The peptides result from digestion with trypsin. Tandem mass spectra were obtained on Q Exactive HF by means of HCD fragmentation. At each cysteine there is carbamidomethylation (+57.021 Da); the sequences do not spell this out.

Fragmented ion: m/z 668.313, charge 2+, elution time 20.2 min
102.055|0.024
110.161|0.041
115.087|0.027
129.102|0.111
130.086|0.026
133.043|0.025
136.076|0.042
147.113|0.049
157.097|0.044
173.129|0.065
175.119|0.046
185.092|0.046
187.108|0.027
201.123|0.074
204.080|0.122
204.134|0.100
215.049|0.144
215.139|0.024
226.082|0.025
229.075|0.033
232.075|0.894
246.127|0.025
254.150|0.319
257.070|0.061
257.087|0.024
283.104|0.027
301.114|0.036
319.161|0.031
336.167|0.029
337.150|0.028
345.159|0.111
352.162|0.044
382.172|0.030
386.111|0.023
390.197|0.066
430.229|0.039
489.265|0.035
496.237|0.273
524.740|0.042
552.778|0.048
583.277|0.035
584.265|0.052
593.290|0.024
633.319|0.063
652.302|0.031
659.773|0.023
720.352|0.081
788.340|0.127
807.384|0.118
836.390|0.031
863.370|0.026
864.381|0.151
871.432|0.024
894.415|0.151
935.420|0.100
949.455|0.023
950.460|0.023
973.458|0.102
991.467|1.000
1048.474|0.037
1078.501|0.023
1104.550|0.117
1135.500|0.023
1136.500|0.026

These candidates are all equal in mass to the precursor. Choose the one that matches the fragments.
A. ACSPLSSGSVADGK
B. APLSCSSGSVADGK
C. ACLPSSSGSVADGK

Answer: C
Matched b and y fragment ions: 11 for A, 9 for B and 15 for C.

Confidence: high, 99%
Peak assignments: 147.113: y1, 204.134: y2, 319.161: y3, 390.197: y4, 489.265: y5, 633.319: y7, 720.352: y8, 807.384: y9, 894.415: y10, 991.467: y11, 496.237: y11^2, 1104.550: y12, 552.778: y12^2, 232.075: b2, 345.159: b3, 129.102: y1-H2O, 130.086: y1-NH3, 187.108: y2-NH3, 973.458: y11-H2O, 204.080: a2, 157.097: internal PS-CO, 185.092: internal PS, 133.043: C(cam) immonium